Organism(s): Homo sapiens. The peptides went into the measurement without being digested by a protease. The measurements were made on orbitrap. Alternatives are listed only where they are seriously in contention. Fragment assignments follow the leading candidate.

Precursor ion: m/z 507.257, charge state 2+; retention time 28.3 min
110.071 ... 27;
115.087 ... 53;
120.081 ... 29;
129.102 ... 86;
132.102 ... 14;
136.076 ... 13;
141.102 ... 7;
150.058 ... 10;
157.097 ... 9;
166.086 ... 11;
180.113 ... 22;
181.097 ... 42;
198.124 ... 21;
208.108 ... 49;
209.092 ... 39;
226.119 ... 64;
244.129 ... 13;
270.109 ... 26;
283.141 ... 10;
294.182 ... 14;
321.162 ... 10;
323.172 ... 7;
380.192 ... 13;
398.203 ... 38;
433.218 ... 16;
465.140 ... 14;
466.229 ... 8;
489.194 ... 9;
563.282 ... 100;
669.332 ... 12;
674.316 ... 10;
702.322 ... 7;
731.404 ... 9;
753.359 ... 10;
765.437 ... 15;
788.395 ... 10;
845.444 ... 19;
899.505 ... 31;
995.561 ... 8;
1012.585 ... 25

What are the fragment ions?
166.086 → y(1)
294.182 → y(2)
466.229 → y(4)
563.282 → y(5)
788.395 → y(7)
226.119 → b(2)
323.172 → b(3)
674.316 → y(6)-NH3
208.108 → b(2)-H2O
209.092 → b(2)-NH3
433.218 → b(4)-H2O
702.322 → b(7)-H2O
198.124 → a(2)
244.129 → DK internal
270.109 → PGD internal
283.141 → QPG internal
380.192 → PQPG internal
398.203 → PGDK internal
120.081 → F immonium

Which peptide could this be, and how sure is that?
QPPQPGDKF - confident